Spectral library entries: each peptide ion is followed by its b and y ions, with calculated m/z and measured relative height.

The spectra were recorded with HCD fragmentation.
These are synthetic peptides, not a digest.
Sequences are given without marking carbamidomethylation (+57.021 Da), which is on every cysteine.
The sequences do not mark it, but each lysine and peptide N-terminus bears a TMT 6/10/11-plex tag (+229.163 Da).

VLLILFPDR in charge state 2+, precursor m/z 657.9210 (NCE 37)
175.119	999	y1
290.146	20	y2
329.239	569	b1
387.199	190	y3
442.323	480	b2
534.267	150	y4
555.407	679	b3
647.351	210	y5
668.491	799	b4
760.435	230	y6
781.575	679	b5
873.519	290	y7
928.643	210	b6
986.603	579	y8
1140.723	120	b8

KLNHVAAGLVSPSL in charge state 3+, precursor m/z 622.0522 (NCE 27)
132.102	20	y1
219.134	110	y2
316.187	999	y3
403.219	260	y4
476.311	70	b4++
525.845	190	b5++
561.363	160	b6++
596.882	200	b7++
625.393	599	b8++
681.935	929	b9++
731.469	809	b10++
774.985	849	b11++
867.027	20	b13++

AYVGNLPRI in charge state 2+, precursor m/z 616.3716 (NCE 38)
132.102	20	y1
288.203	20	y2
301.207	619	b1
385.256	290	y3
464.271	480	b2
466.272	10	y8++
498.340	70	y4
550.824	260	b8++
563.339	330	b3
612.383	30	y5
620.361	320	b4
669.404	200	y6
734.403	999	b5
768.473	150	y7
847.488	400	b6
931.536	230	y8

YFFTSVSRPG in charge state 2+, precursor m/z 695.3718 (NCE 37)
329.193	370	y3
393.234	679	b1
416.225	170	y4
515.294	90	y5
540.302	569	b2
602.326	210	y6
687.370	450	b3
703.373	390	y7
788.418	470	b4
850.442	599	y8
875.450	909	b5
974.518	330	b6
997.510	999	y9
1061.551	500	b7